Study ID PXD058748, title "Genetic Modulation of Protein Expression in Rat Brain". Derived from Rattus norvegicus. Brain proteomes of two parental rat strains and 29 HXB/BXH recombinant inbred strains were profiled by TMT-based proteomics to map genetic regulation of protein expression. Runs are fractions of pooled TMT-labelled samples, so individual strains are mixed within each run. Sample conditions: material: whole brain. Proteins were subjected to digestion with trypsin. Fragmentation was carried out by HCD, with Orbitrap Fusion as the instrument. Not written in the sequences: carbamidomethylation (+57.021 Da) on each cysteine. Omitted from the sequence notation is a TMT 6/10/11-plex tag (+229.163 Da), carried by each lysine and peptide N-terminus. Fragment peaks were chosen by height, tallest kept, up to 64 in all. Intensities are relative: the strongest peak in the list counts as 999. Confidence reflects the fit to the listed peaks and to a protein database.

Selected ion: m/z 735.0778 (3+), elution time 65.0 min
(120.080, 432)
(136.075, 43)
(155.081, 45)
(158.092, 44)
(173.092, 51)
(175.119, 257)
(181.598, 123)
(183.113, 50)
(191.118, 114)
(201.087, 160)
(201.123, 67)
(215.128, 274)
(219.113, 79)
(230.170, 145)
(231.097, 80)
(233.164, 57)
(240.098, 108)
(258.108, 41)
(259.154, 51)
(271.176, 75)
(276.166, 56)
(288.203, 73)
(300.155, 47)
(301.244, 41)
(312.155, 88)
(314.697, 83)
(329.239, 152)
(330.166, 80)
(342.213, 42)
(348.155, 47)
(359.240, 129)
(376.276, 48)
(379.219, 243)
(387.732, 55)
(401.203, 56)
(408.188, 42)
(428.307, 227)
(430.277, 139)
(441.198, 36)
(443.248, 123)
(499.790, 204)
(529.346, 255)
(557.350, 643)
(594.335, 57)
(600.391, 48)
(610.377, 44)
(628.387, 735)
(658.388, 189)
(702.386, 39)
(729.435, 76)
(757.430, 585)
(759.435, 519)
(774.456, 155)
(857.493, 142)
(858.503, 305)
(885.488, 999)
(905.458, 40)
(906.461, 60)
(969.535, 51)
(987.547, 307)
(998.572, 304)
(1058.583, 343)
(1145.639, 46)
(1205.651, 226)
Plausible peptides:
1) VVEAEQLFAEVTEVAALR [confident]
Modified residues: only the fixed ones | Molecular formula: C96[13C]4H164N23[15N]O31 | Calculated monoisotopic mass: 2202.2099 Da | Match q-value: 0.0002 | Protein match: Spectrin, beta, non-erythrocytic 4 (Sptbn4, A0A0G2K677) | Species: Rattus norvegicus
Fragment matches: 175.119: y1+, 288.203: y2+, 359.240: y3+, 430.277: y4+, 529.346: y5+, 658.388: y6+, 759.435: y7+, 858.503: y8+, 987.547: y9+, 1058.583: y10+, 1205.651: y11+, 329.239: b1+, 428.307: b2+, 557.350: b3+, 628.387: b4+, 757.430: b5+, 885.488: b6+, 998.572: b7+, 1145.639: b8+, 158.092: y1-NH3+, 271.176: y2-NH3+, 342.213: y3-NH3+, 969.535: y9-H2O+, 610.377: b4-H2O+, 301.244: a1+, 600.391: a4+, 729.435: a5+, 857.493: a6+, 173.092: internal EA-CO, 183.113: internal VT-H2O, 191.118: internal FA-CO, 201.087: internal EA, 201.123: internal VT, 219.113: internal FA, 231.097: internal TE, 240.098: internal EQ-H2O, 258.108: internal EQ, 300.155: internal VEA, 312.155: internal EVT-H2O, 330.166: internal EVT, 348.155: internal FAE, 401.203: internal AEVT, 120.080: imm. F, 230.170: intact tag